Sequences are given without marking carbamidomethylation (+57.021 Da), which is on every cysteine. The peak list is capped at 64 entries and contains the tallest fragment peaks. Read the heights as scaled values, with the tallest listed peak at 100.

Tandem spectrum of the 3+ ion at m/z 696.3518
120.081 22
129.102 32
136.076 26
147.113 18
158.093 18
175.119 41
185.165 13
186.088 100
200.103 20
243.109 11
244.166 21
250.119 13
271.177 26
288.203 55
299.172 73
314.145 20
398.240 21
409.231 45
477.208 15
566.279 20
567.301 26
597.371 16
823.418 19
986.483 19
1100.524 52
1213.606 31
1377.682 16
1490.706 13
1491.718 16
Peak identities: y1 +R (175.119), y3 +PH (409.231), y5 +GT (567.301), y7 +QQ (823.418), y8 +Y (986.483), y9 +N (1100.524), y10 +I (1213.606), y12 +NY (1490.706), b2 +[Carbamyl]-AA (186.088), b3 +L (299.172), b4 +V (398.240), a2 (158.093), a3 (271.177), internal AQ (200.103), internal QN (243.109), internal AQN (314.145), internal AQNY (477.208), imm(Y) (136.076), y12 isotope (1491.718)
Candidate: [Carbamyl]-AALVAQNYINYQQGTPHR, probability 99%
Calculated monoisotopic mass: 2086.0344 Da
Precursor mass error: -0.4 ppm
Backbone bonds with an ion: 11 of 17
Protein match: Latexin (LXN, Q9BS40)
Location: 13-30
Taxon: Homo sapiens
Neutral mass: 2086.034 Da
Order not fixed by the main ion series: A1-A2, A5-Q6, N7-Y8, G14-T15, P16-H17

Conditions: Organism: Homo sapiens. For digestion, trypsin was used. These are HCD spectra.